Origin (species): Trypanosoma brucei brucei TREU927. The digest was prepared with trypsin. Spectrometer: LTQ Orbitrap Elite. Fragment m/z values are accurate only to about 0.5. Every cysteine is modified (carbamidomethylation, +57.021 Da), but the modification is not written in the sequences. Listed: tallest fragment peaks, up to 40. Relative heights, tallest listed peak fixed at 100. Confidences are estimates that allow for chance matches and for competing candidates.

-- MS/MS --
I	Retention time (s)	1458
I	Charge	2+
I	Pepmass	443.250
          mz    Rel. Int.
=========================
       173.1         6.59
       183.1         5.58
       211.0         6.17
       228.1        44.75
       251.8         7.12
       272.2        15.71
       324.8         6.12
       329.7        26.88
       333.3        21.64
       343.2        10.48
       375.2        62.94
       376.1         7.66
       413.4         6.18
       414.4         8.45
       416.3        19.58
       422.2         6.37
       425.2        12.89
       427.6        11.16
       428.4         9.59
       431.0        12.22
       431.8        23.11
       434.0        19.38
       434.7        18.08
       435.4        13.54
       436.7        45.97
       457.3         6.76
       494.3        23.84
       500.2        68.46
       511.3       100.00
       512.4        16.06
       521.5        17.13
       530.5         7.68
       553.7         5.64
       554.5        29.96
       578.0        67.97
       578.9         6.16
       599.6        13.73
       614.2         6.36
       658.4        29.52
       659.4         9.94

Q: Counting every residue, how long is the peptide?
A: It contains 8 residues.

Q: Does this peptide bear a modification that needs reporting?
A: The answer is no.

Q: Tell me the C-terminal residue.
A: R (arginine).

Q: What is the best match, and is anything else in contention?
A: LNFPAAPR
Confidence: almost certain

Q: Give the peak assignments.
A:
211.0,b2-NH3
228.1,b2
272.2,y2
329.7,y6(2+)
343.2,y3
375.2,b3
376.1,b3 13C
511.3,y5
512.4,y5 13C
614.2,b6
658.4,y6
659.4,y6 13C